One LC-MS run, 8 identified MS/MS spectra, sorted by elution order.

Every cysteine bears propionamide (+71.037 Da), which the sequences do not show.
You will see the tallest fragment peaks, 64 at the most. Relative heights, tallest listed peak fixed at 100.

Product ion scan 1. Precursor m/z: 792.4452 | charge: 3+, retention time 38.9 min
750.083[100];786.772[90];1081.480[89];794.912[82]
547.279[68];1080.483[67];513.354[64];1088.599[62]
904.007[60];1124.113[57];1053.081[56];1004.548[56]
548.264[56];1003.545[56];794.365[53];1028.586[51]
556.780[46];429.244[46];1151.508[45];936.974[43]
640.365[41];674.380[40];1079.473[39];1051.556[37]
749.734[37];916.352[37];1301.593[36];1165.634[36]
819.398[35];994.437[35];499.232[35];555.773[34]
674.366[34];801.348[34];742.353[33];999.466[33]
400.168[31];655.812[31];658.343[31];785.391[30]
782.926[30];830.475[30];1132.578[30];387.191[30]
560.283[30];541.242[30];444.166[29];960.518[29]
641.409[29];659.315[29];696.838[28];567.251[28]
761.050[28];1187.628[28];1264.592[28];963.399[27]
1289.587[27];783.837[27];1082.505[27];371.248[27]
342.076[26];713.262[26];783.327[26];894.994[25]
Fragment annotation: {"513.354": "y4", "641.409": "y5", "1028.586": "y9", "1165.634": "y10", "782.926": "y14 2+", "1003.545": "y18 2+", "1053.081": "y19 2+", "1088.599": "y20 2+", "1124.113": "y21 2+", "674.366": "b13 2+", "894.994": "y16-NH3 2+", "794.912": "b16-H2O 2+", "786.772": "p-NH3 3+"}
Peptide matches:
1. KAAVEALQSQALHATSQQPLRK, 90%
Modifications: none; Molecular formula: C102H175N33O32; Calculated monoisotopic mass: 2374.3081 Da; Mass error: +2.4 ppm; Intensity explained: 26%; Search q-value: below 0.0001; Neutral mass: 2374.314 Da
Probable second peptide in the scan: MVRPNQDGTLIASCSNDQTVR, 3+, precursor 792.72. Ions: y7 819.398, b9 999.466, y10 1151.508, y11 1264.592

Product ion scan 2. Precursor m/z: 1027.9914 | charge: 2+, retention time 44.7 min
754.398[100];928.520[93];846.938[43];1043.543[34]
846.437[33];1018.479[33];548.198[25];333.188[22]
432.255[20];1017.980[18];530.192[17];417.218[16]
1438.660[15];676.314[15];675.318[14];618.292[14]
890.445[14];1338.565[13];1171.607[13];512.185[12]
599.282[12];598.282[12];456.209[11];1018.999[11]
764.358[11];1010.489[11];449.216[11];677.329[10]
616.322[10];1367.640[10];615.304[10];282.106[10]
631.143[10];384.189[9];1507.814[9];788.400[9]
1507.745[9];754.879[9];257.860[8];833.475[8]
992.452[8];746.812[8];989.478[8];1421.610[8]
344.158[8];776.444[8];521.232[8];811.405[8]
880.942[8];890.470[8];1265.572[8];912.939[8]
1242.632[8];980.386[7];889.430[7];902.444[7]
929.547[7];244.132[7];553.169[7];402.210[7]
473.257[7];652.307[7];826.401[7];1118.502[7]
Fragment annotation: {"333.188": "y3", "432.255": "y4", "928.520": "y10", "1043.543": "y11", "1171.607": "y12", "1242.632": "y13", "1507.814": "y16", "754.398": "y16 2+", "846.437": "y18 2+", "548.198": "b5", "1338.565": "b14", "880.942": "y19-H2O 2+", "530.192": "b5-H2O", "1421.610": "b15-H2O", "1018.999": "p-H2O 2+", "384.189": "int PGGTA", "846.938": "y18 2+ isotope"}
Peptide matches:
1. EM[Oxidation]SPSPPAAQDPGGTALVSAR, 90%
Modifications: oxidation on M2; Molecular formula: C85H139N25O32S; Calculated monoisotopic mass: 2053.9739 Da; Mass error: -2.7 ppm; Intensity explained: 49%; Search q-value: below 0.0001; Neutral mass: 2053.968 Da
Probable second peptide in the scan: QTTAAAAATFSEQVGGGSGGAGR, 2+, precursor 1026.49. Ions: y5 417.218, y8 618.292, y9 675.318, y11 902.444

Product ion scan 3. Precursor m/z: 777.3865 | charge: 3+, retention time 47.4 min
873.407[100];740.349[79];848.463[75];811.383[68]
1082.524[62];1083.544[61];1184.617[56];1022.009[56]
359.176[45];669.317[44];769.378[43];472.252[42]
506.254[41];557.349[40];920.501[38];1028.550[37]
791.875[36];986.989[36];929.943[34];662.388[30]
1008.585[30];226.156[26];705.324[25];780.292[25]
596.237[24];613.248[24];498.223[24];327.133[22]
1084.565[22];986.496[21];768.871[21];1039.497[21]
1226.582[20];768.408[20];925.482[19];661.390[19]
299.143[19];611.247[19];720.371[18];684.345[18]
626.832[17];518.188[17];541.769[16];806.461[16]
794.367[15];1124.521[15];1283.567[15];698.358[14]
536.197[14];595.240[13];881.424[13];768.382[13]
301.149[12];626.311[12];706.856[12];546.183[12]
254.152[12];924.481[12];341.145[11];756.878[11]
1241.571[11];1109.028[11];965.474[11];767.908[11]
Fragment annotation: {"698.358": "y7", "1082.524": "y11", "541.769": "y11 2+", "791.875": "y16 2+", "873.407": "y17 2+", "929.943": "y18 2+", "986.496": "y19 2+", "1022.009": "y20 2+", "1109.028": "y21 2+", "359.176": "b3", "472.252": "b4", "986.989": "y19 2+ isotope"}
Peptide matches:
1. LCALLYGDAEKPAESGGSQPPR, 90%
Modifications: only the fixed ones; Molecular formula: C100H160N28O34S; Calculated monoisotopic mass: 2329.1372 Da; Mass error: +0.2 ppm; Intensity explained: 27%; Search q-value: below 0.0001; Neutral mass: 2329.138 Da

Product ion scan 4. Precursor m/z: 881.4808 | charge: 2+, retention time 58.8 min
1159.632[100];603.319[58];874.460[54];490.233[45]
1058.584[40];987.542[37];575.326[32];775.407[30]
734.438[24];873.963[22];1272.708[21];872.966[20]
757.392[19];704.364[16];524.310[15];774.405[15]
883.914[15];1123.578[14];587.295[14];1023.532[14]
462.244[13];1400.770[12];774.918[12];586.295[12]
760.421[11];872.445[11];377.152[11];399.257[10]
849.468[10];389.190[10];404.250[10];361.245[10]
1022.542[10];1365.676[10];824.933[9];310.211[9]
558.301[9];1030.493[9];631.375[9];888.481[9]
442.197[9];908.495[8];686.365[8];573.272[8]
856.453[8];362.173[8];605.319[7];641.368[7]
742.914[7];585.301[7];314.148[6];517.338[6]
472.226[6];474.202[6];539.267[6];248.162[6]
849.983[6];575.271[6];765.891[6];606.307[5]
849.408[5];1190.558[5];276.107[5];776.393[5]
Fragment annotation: {"404.250": "y4", "517.338": "y5", "631.375": "y6", "760.421": "y7", "874.460": "y8", "987.542": "y9", "1058.584": "y10", "1159.632": "y11", "1272.708": "y12", "1400.770": "y13", "774.405": "y14 2+", "824.933": "y15 2+", "362.173": "b3", "490.233": "b4", "603.319": "b5", "704.364": "b6", "775.407": "b7", "888.481": "b8", "856.453": "y8-H2O", "765.891": "y14-NH3 2+", "472.226": "b4-H2O", "585.301": "b5-H2O", "586.295": "b5-NH3", "686.365": "b6-H2O", "757.392": "b7-H2O", "575.326": "a5", "872.966": "p-NH3 2+", "377.152": "int TM[Oxidation]Q", "399.257": "int ITAL"}
Peptide matches:
1. LTM[Oxidation]QITALNENLGTVK, 99%
Modifications: oxidation on M3; Molecular formula: C75H132N20O26S; Calculated monoisotopic mass: 1760.9342 Da; Mass error: +7.3 ppm; Intensity explained: 65%; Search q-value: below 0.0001; Neutral mass: 1760.947 Da

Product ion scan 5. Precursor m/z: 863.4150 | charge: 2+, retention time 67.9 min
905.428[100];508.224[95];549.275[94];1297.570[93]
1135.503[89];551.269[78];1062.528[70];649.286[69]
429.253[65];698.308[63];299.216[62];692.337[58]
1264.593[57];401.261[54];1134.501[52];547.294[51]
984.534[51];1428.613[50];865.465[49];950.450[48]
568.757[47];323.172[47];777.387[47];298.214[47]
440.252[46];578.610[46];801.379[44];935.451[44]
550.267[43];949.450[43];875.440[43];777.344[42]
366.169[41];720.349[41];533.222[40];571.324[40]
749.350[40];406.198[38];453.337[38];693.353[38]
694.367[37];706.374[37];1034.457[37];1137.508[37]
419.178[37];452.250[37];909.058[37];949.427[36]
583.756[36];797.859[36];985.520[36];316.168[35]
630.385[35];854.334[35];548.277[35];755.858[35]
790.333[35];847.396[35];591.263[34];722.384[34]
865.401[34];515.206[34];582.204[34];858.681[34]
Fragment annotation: {"549.275": "y4", "777.387": "y6", "905.428": "y8", "1134.501": "y10", "1297.570": "y11", "649.286": "y11 2+", "1428.613": "y12", "298.214": "b3", "429.253": "b4", "949.450": "b9", "797.859": "y14-H2O 2+", "401.261": "a4", "316.168": "int IAM", "950.450": "b9 isotope"}
Peptide matches:
1. LIAMYNDGAEVWDTK, 90%
Modifications: none; Molecular formula: C77H116N18O25S; Calculated monoisotopic mass: 1724.8080 Da; Mass error: +4.3 ppm; Intensity explained: 27%; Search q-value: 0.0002; Neutral mass: 1724.815 Da

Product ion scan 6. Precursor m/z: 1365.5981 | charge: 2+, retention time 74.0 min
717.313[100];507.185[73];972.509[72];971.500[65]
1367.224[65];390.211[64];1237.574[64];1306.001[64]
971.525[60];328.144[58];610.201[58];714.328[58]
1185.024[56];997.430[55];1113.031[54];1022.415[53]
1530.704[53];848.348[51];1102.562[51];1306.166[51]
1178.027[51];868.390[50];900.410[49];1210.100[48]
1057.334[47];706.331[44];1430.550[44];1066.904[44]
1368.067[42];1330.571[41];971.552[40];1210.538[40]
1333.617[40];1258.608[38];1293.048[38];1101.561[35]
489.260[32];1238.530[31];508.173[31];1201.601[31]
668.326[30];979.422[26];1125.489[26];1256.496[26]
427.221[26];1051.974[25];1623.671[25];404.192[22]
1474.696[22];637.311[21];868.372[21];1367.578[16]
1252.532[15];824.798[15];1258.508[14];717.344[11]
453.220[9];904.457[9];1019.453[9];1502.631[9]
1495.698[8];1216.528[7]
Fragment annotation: {"971.525": "y11", "1201.601": "y13", "1474.696": "y15", "507.185": "b4", "717.313": "b6", "848.348": "b7", "1022.415": "b8", "1256.496": "b10", "1430.550": "b11", "1333.617": "p-CH4SO 2+"}
Peptide matches:
1. M[Oxidation]TEEPLMCAYCVTEPGAGSDVAGIK, 90%
Modifications: oxidation on M1; Molecular formula: C114H184N28O41S4; Calculated monoisotopic mass: 2729.2057 Da; Mass error: -8.8 ppm; Intensity explained: 21%; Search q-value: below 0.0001; Neutral mass: 2729.182 Da

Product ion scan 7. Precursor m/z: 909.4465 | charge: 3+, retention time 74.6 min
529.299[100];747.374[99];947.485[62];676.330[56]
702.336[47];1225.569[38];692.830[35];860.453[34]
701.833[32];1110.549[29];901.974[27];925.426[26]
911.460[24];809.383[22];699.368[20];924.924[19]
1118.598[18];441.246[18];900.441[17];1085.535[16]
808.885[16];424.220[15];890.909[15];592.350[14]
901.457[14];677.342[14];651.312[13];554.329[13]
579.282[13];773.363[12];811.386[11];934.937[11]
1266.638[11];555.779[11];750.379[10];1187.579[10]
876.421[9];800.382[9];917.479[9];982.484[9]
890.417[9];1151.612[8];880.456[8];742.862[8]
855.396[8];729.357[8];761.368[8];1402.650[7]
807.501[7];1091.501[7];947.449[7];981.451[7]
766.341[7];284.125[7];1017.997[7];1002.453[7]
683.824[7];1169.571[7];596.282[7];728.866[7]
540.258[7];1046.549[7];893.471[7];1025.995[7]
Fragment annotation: {"529.299": "y5", "676.330": "y6", "747.374": "y7", "860.453": "y8", "947.485": "y9", "1110.549": "y10", "555.779": "y10 2+", "1225.569": "y11", "1085.535": "b10", "651.312": "b12 2+", "1402.650": "b13", "701.833": "b13 2+", "808.885": "b15 2+", "890.417": "b16 2+", "1025.995": "b19 2+", "729.357": "y7-H2O", "1046.549": "y10-CH4SO", "1169.571": "b11-NH3", "692.830": "b13-H2O 2+", "742.862": "b14-NH3 2+", "800.382": "b15-NH3 2+", "924.924": "b17-H2O 2+", "925.426": "b17-NH3 2+", "981.451": "b18-H2O 2+", "284.125": "int PGE", "702.336": "b13 2+ isotope", "809.383": "b15 2+ isotope"}
Peptide matches:
1. ASQSQLFHSVTDTVDYSLAM[Oxidation]PGEVK, 90%
Modifications: oxidation on M20; Molecular formula: C118H184N30O42S; Calculated monoisotopic mass: 2725.2905 Da; Mass error: +10.0 ppm; Intensity explained: 63%; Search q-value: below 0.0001; Neutral mass: 2725.318 Da

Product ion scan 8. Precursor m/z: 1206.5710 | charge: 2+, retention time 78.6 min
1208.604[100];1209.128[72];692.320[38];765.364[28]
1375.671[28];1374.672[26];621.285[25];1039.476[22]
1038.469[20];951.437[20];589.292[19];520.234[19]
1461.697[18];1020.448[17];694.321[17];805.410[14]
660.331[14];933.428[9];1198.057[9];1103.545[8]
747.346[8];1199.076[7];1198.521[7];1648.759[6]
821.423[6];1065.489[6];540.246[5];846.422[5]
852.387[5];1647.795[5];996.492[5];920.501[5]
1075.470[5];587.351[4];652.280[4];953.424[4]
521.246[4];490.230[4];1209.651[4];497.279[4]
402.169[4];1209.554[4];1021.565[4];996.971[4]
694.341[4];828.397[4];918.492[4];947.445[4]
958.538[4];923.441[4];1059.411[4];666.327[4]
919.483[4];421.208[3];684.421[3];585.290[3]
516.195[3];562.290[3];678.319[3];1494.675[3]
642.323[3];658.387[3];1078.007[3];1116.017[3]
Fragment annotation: {"520.234": "y5", "621.285": "y6", "692.320": "y7", "805.410": "y8", "918.492": "y9", "1374.672": "y13", "1461.697": "y14", "1647.795": "y15", "1078.007": "y19 2+", "421.208": "b4", "694.321": "b6", "765.364": "b7", "951.437": "b8", "1038.469": "b9", "1494.675": "b13", "747.346": "b7-H2O", "933.428": "b8-H2O", "1020.448": "b9-H2O", "666.327": "a6", "923.441": "a8", "1198.057": "p-NH3 2+", "1039.476": "b9 isotope", "1375.671": "y13 isotope"}
Peptide matches:
1. GSIYCVAWSPCGQLLATGSNDK, 99%
Modifications: only the fixed ones; Molecular formula: C104H162N28O34S2; Calculated monoisotopic mass: 2411.1250 Da; Mass error: +1.0 ppm; Intensity explained: 48%; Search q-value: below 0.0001; Neutral mass: 2411.127 Da

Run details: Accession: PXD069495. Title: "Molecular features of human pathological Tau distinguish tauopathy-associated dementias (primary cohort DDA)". The analysed material came from Homo sapiens. Digestion enzyme: trypsin. Run on timsTOF Pro.